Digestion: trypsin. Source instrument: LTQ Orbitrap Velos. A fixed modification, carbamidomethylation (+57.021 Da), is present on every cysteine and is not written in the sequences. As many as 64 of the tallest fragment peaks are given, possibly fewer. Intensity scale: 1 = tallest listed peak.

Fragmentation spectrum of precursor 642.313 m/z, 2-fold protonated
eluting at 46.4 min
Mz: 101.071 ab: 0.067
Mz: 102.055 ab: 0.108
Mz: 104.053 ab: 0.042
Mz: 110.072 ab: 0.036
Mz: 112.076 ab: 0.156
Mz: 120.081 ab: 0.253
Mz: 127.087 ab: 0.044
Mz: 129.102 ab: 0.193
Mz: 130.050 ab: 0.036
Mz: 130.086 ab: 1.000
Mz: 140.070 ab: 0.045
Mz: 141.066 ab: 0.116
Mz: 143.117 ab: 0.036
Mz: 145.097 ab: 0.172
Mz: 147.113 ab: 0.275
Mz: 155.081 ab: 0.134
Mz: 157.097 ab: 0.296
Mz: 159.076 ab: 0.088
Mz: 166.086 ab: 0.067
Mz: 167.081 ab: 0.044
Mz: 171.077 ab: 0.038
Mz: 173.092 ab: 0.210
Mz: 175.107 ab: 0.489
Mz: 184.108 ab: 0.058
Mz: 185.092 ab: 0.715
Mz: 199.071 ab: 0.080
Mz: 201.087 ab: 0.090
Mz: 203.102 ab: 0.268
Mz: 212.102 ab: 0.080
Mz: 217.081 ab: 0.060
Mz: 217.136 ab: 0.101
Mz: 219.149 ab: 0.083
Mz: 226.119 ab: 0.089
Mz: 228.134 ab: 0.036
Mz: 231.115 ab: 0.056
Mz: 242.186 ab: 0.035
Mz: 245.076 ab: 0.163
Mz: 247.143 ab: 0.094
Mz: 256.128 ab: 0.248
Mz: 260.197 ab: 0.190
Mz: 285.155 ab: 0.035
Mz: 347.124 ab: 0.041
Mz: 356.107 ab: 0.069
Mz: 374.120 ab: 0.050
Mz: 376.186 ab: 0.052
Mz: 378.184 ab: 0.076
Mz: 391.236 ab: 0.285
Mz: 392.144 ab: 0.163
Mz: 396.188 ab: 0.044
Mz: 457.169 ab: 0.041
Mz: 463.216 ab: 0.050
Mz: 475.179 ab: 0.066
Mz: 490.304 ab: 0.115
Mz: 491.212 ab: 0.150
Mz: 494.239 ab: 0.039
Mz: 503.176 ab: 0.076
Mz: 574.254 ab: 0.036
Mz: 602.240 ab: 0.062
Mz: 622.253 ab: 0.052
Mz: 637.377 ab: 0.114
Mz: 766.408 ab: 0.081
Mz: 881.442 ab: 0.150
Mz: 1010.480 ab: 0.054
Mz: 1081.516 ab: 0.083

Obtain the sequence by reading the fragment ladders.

The 2+ precursor at m/z 642.313 corresponds to a neutral mass of 1282.611 Da.

y ladder from the C-terminus, baseline water + proton = 19.018:
y1 147.113: +128.095 = K
y2 260.197: +113.084 = L/I
y3 391.236: +131.039 = M
y4 490.304: +99.068 = V
y5 637.377: +147.073 = F
y6 766.408: +129.031 = E
y7 881.442: +115.034 = tentatively D
y8 1010.480: +129.038 = E
y9 1081.516: +71.036 = A
From the last y ion to the intact peptide (MH+): 202.10 = tentatively T + T

These steps get as far as (202.10 Da)AE(115.034 Da)EFVMLK, leaving the gaps open. L is written for L/I.

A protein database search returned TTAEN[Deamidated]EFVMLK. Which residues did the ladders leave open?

The gap of 202.10 is TT, calculated 202.095.
The gap of 115.034 is N[Deamidated], calculated 115.027.
Total: 1282.612 Da calculated, 1282.611 Da from the precursor.

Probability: 99%
Peak assignments: {"imm. E": 102.055, "imm. M": 104.053, "imm. F": 120.081, "y1-18": 129.102, "y1-17": 130.086, "int. TA-28": 145.097, "y1": 147.113, "int. TA-18": 155.081, "int. TA": 173.092, "a2": 175.107, "b2-18": 185.092, "int. AE": 201.087, "b2": 203.102, "int. EN[Deamidated]-28": 217.081, "int. FV-28": 219.149, "int. VM": 231.115, "y2-18": 242.186, "int. EN[Deamidated]": 245.076, "int. FV": 247.143, "b3-18": 256.128, "y2": 260.197, "int. EN[Deamidated]E-18": 356.107, "int. EN[Deamidated]E": 374.120, "int. EFV": 376.186, "int. FVM": 378.184, "y3": 391.236, "int. N[Deamidated]EF": 392.144, "y4": 490.304, "int. N[Deamidated]EFV": 491.212, "y5": 637.377, "y6": 766.408, "y7": 881.442, "y8": 1010.480, "y9": 1081.516}